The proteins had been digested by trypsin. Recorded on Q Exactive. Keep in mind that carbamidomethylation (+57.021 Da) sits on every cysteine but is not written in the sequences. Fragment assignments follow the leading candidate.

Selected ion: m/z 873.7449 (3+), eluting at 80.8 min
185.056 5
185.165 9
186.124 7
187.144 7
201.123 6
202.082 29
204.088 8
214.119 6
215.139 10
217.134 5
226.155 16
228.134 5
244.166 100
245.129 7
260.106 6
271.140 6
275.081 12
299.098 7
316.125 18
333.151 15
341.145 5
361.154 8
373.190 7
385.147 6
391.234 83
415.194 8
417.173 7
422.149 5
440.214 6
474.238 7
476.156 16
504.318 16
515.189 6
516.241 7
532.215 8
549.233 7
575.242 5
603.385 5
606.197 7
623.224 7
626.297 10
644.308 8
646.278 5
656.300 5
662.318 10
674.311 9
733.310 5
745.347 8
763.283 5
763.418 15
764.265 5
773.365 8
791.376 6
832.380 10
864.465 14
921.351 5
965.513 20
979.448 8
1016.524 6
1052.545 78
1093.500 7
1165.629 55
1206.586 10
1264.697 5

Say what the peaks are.
y2 +PK at 244.166, y3 +F at 391.234, y4 +L at 504.318, y5 +V at 603.385, y6 +C at 763.418, y7 +T at 864.465, y8 +T at 965.513, y9 +S at 1052.545, y10 +I at 1165.629, y11 +V at 1264.697, b2 +SN at 202.082, b3 +N at 316.125, b4 +C at 476.156, b5 +F at 623.224, y2-H2O at 226.155, b2-NH3 at 185.056, b3-NH3 at 299.098, b5-NH3 at 606.197, b7-H2O at 763.283, b7-NH3 at 764.265, b9-H2O at 921.351, int(NV-CO) at 186.124, int(IS) at 201.123, int(NV) at 214.119, int(FP-CO) at 217.134, int(FP) at 245.129, int(CV) at 260.106, int(GNV) at 271.140, int(NC) at 275.081, int(TCV) at 361.154, int(CVL) at 373.190, int(NCF) at 422.149, int(TCVL) at 474.238

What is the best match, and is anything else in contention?
1) SNNCFSAGTTGSGNVISTTCVLFPK (prob. 99%)

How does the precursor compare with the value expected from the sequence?
Theoretical m/z = 873.7441, thus error = +0.9 ppm.

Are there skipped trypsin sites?
Zero.

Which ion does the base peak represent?
The signal at m/z 244.166 is annotated y2: the last 2 residues (PK), charge 1+.

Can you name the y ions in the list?
y2, y3, y4, y5, y6, y7, y8, y9, y10 and y11.